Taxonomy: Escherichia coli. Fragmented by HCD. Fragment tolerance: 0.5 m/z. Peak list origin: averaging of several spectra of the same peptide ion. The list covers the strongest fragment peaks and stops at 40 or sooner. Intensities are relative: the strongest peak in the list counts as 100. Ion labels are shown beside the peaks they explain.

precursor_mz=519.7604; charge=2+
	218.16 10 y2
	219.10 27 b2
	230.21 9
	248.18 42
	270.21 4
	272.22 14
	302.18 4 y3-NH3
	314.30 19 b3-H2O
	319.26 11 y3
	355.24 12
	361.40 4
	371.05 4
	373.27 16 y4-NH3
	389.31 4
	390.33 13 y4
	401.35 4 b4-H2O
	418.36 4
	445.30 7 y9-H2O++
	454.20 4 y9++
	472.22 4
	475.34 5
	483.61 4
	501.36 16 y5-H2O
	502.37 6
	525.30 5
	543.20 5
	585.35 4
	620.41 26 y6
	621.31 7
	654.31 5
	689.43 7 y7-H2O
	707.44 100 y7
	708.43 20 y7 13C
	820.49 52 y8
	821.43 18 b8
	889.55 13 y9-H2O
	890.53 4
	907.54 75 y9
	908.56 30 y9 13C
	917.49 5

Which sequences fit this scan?
MSLSTEATAK
Match confidence: 99%

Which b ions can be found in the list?
b2 and b8.

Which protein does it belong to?
Small ribosomal subunit protein uS15 (rpsO, P0ADZ4), residues 1 to 10.

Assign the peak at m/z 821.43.
The peak at m/z 821.43 is b8: the first 8 residues (MSLSTEAT), charge 1+.

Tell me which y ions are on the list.
y2, y3, y4, y6, y7, y8 and y9.